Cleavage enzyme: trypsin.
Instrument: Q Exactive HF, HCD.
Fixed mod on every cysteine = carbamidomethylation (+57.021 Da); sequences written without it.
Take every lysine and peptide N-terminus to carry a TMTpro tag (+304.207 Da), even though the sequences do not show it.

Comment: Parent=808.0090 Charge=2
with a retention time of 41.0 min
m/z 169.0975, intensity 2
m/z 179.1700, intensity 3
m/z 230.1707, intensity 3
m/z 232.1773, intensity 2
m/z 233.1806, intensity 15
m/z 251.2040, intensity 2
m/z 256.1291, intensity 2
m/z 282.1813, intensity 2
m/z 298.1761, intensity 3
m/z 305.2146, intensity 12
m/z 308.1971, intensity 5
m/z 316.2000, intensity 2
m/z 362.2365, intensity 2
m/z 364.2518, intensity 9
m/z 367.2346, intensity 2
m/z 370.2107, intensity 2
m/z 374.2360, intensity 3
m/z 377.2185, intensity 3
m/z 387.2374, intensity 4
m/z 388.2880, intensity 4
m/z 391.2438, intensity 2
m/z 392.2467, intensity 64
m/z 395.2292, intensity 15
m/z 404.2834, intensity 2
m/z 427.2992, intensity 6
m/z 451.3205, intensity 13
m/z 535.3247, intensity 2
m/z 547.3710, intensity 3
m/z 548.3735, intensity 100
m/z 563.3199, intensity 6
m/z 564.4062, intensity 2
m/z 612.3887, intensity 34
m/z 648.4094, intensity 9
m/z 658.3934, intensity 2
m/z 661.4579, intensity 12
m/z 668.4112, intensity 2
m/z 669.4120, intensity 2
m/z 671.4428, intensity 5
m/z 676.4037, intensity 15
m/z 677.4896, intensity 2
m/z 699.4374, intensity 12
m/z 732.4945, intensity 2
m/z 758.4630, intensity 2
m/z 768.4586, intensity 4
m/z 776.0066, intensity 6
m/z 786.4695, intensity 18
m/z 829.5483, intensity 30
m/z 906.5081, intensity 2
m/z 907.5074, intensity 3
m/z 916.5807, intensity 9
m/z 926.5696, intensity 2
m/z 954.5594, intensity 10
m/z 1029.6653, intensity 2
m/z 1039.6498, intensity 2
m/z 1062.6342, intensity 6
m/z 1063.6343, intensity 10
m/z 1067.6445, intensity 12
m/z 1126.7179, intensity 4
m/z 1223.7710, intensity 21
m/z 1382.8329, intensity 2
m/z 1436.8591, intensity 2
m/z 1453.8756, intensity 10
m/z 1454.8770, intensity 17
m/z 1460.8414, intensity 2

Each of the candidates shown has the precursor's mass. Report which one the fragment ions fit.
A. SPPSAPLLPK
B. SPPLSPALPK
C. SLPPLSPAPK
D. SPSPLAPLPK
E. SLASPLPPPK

B - SPPLSPALPK.

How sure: 99%
Interpreted peaks:
- y1, 451.3205
- y2, 548.3735
- y3, 661.4579
- y4, 732.4945
- y5, 829.5483
- y6, 916.5807
- y7, 1029.6653
- y8, 1126.7179
- y9, 1223.7710
- y9++, 612.3887
- b1, 392.2467
- b4, 699.4374
- b5, 786.4695
- b7, 954.5594
- b8, 1067.6445
- b5-H2O, 768.4586
- a1, 364.2518
- a4, 671.4428
- a7, 926.5696
- a8, 1039.6498
- internal-PA, 169.0975
- internal-SPA, 256.1291
- internal-PAL, 282.1813
- internal-PLS, 298.1761
- internal-PPL, 308.1971
- internal-PPLS, 395.2292
- internal-PPLSPA, 563.3199
- whole tag, 305.2146